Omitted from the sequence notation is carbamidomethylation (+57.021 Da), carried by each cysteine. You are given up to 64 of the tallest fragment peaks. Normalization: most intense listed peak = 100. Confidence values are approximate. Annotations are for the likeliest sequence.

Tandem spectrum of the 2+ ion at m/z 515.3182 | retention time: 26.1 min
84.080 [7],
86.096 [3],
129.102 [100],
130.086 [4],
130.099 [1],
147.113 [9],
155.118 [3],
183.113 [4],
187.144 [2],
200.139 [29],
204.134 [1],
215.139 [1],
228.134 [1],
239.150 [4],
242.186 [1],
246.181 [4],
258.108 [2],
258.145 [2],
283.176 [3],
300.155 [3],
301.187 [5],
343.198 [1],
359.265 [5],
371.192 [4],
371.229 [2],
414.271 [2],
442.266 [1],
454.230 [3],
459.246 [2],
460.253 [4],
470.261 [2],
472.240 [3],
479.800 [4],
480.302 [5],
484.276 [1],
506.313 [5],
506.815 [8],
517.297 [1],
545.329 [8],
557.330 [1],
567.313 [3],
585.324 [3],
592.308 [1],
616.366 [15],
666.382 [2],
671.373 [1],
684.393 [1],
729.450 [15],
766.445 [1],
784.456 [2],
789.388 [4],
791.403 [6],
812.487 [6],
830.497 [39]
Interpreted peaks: 147.11 y1+ +K, 246.18 y2+ +V, 359.27 y3+ +L, 545.33 y5+ +GE, 616.37 y6+ +A, 729.45 y7+ +L, 830.50 y8+ +T, 479.80 y9++ +K, 200.14 b2+ +AK, 301.19 b3+ +T, 414.27 b4+ +L, 671.37 b7+ +AGE, 784.46 b8+ +L, 442.27 b9++ +V, 129.10 y1-H2O+, 130.09 y1-NH3+, 812.49 y8-H2O+, 183.11 b2-NH3+, 283.18 b3-H2O+, 766.45 b8-H2O+, 506.31 p-H2O++, 187.14 TL-CO internal, 215.14 TL internal, 258.11 AGE internal, 300.16 GEL internal, 343.20 TLAG internal, 371.19 LAGE internal, 84.08 imm(K-NH3), 86.10 imm(L/I)
Peptide candidates:
1. AKTLAGELVK	firm
Modifications: none | Calculated monoisotopic mass: 1028.6230 Da | Precursor mass error: -1.1 ppm | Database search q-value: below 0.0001 | Neutral mass: 1028.622 Da | Order taken from the database: G6-E7

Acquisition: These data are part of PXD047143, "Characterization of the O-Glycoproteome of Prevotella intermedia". Sample organism: Prevotella intermedia ATCC 25611 = DSM 20706. Sample details: strain: ATCC 25611. The protease used was trypsin. These spectra were measured on Orbitrap Fusion Lumos.